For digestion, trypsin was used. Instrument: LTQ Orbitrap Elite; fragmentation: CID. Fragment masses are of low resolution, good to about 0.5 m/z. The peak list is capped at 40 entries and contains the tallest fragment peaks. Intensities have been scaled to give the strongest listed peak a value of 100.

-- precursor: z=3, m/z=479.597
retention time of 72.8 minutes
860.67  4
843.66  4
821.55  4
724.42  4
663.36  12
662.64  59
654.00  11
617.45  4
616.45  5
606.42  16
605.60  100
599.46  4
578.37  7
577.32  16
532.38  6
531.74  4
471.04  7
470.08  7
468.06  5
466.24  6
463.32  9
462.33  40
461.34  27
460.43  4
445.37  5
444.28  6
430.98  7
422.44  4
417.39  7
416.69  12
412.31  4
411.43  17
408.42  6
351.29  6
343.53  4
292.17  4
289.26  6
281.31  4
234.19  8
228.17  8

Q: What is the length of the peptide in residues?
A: Its length is 12 residues.

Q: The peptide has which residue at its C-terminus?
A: K (lysine).

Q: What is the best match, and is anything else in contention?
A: LNFKLPFVDESK
Confidence: 0.99

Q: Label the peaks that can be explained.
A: 228.17 [b2], 234.19 [y2], 411.43 [y7++], 430.98 [b7++], 461.34 [y4-NH3], 468.06 [y8++], 531.74 [y9++], 577.32 [y5], 578.37 [y5 iso1], 599.46 [b5-NH3], 605.60 [y10++], 616.45 [b5], 662.64 [y11++], 724.42 [y6], 821.55 [y7], 860.67 [b7]

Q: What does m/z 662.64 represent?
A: The ion y11++ accounts for m/z 662.64: the last 11 residues (NFKLPFVDESK), charge 2+.

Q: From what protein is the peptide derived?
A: Ferrous iron transport protein B (feoB1, A0AAX3GWW5), residues 167 to 178; the same sequence is also encoded elsewhere (other genes: 2).